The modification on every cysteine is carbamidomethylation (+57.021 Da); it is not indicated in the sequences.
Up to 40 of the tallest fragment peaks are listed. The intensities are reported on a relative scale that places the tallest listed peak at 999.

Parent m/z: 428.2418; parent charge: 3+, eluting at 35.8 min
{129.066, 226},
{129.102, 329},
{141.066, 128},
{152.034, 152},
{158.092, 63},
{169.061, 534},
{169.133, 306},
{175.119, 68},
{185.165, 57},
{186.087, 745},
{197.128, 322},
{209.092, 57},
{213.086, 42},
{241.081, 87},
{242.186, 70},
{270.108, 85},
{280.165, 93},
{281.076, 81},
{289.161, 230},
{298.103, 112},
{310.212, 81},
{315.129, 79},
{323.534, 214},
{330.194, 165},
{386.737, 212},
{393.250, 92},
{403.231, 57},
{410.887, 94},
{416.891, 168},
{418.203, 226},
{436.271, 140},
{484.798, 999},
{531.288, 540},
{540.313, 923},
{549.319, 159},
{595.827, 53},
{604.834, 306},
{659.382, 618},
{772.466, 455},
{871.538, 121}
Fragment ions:
y1 +R: 175.12
y2 +N: 289.16
y3 +E: 418.20
y4 +L: 531.29
y5 +K: 659.38
y5++: 330.19
y6 +I: 772.47
y6++: 386.74
y7 +V: 871.54
y7++: 436.27
y8++ +P: 484.80
y8+++: 323.53
y9++ +E: 549.32
b2 +GQ: 186.09
b3 +E: 315.13
y9-H2O++: 540.31
y10-NH3++: 604.83
b2-NH3: 169.06
b3-NH3: 298.10
a2: 158.09
int PV-CO: 169.13
int PV: 197.13
int IK: 242.19
int PVI: 310.21
Match: GQEPVIKLENR [99%]
Modified residues: none
Chemical formula: C55H95N17O18
Monoisotopic mass: 1281.7041 Da
Precursor mass error: -0.4 ppm
Explained intensity: 81%
Backbone bonds with an ion: 9 of 10
Protein: Double-stranded RNA-specific adenosine deaminase (ADAR, P55265)
Location: 412-422
Observed mass: 1281.704 Da
Termini: one end was not made by the enzyme

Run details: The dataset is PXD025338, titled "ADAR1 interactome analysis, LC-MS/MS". Organism: Homo sapiens. Conditions of this sample: strain: HEK-293T; material: cells. Enzyme used for proteolysis: trypsin. Instrument = Q Exactive; fragmentation = HCD.